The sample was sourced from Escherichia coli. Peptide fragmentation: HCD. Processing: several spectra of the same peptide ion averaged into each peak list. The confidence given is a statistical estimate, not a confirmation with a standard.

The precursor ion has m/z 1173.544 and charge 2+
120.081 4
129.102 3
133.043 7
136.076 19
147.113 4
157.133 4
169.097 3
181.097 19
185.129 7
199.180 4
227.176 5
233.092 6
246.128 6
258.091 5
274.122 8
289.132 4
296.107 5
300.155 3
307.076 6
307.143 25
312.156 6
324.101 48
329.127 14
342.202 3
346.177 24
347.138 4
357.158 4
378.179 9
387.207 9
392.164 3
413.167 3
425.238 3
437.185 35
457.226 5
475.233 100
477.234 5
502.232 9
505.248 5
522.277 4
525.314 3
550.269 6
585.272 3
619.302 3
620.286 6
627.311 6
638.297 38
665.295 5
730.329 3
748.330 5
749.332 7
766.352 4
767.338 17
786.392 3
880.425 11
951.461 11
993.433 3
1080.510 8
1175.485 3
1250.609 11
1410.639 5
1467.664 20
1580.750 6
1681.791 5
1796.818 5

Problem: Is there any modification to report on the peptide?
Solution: Yes, the peptide carries carbamidomethylation on C2, carbamidomethylation on C9 and carbamidomethylation on C19.

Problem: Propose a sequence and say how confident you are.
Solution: YC(+57.02)LLDTLGC(+57.02)GLEALEYPAC(+57.02)K - firm, 99%

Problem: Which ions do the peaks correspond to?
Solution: y1-H2O = 129.102, imm(C(cam)) = 133.043, imm(Y) = 136.076, y1 = 147.113, internal AL-CO = 157.133, internal PA = 169.097, internal AL = 185.129, internal LL-CO = 199.180, internal LL = 227.176, internal C(+57.02)L-CO = 246.128, internal C(+57.02)L = 274.122, y2-H2O = 289.132, a2 = 296.107, internal GLE = 300.155, y2 = 307.143, b2 = 324.101, internal PAC(+57.02) = 329.127, internal LLD = 342.202, y3 = 378.179, internal C(+57.02)LL = 387.207, b3 = 437.185, y4-H2O = 457.226, y4 = 475.233, internal ALEY = 477.234, internal C(+57.02)LLD = 502.232, a4 = 522.277, b4 = 550.269, y5 = 638.297, b5 = 665.295, b6-H2O = 748.330, y6-H2O = 749.332, y6 = 767.338, y7 = 880.425, y8 = 951.461, y9 = 1080.510, y11 = 1250.609, y12 = 1410.639, y13 = 1467.664, y14 = 1580.750, y15 = 1681.791, y16 = 1796.818

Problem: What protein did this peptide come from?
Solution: 2-methylcitrate dehydratase (prpD, P77243), residues 39 to 58.

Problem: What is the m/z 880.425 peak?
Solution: Assignment for m/z 880.425: y7, i.e. the last 7 residues (LEYPACK), charge 1+.

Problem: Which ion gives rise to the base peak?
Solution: m/z 475.233 = y4; the last 4 residues (PACK), charge 1+.